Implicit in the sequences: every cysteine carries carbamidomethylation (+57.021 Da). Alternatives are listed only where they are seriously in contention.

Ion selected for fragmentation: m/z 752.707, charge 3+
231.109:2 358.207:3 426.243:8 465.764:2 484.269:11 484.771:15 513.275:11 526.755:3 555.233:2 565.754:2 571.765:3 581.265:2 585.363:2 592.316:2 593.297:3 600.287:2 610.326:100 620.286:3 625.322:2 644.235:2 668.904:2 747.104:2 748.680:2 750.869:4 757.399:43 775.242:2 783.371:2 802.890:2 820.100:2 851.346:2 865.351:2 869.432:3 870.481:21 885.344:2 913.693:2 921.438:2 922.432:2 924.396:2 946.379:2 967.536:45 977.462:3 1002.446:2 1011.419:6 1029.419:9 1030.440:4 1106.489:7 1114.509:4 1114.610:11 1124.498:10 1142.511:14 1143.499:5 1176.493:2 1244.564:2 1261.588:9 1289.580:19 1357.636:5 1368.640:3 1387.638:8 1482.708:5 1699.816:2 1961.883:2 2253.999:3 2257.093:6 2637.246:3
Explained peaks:
  426.24 y4
  513.28 y5 +S
  610.33 y6 +P
  757.40 y7 +F
  870.48 y8 +L
  967.54 y9 +P
  484.27 y9++
  1114.61 y10 +F
  1029.42 b9
  1142.51 b10 +L
  571.77 b10++
  1289.58 b11 +F
  592.32 y6-H2O
  593.30 y6-NH3
  924.40 b8-H2O
  1011.42 b9-H2O
  1124.50 b10-H2O
  1368.64 b12-H2O
  1114.51 a10
  1261.59 a11
Potential peptides: {"ETEGWHTTSLFPLFPSPGPR": 0.90}
Mods: none | Chemical formula: C105H150N26O30 | Calculated mass: 2255.1011 Da | Cleavages seen: 8 of 19 | Neutral mass: 2255.099 Da

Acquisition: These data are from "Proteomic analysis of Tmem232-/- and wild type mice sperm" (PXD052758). The analysed material came from Mus musculus. Experimental condition: material: sperm from caudal epididymis; time: 8 weeks old; multiplexed genotypes: Tmem232 knockout and wild type. Digested with trypsin. The peptides were measured on timsTOF Pro. Fragment peaks have been charge-reduced to 1+ wherever their charge could be determined.